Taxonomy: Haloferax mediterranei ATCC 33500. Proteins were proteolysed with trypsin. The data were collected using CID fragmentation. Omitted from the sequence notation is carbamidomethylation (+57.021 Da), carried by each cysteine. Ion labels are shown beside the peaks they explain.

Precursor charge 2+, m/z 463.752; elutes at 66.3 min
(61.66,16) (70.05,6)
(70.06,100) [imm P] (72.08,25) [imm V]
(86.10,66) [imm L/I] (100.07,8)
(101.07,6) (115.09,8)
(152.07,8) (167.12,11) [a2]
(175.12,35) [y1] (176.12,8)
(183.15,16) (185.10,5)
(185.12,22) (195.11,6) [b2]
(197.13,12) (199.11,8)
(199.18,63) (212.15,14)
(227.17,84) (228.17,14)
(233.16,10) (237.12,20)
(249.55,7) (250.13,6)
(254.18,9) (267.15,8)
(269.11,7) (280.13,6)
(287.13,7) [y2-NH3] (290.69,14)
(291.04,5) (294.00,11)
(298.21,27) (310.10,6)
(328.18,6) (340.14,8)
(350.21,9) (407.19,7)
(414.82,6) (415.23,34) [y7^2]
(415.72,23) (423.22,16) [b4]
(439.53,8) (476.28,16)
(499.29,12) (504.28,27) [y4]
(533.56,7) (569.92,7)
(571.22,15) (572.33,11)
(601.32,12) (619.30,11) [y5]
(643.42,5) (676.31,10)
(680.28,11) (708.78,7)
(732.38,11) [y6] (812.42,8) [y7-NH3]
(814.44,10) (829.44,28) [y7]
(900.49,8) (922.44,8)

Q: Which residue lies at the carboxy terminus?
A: R (arginine).

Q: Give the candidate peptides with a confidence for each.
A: PPLDVTER (prob. 0.98)

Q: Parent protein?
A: 4-aminobutyrate aminotransferase (gabT, I3R6J3), residues 410 to 417; number of other genes with the same peptide: 1.

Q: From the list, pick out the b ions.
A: b2 and b4.

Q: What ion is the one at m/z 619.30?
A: The signal at m/z 619.30 is annotated y5: the last 5 residues (DVTER), charge 1+.

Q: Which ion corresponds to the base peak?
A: The signal at m/z 70.06 corresponds to imm P, namely the immonium ion of proline.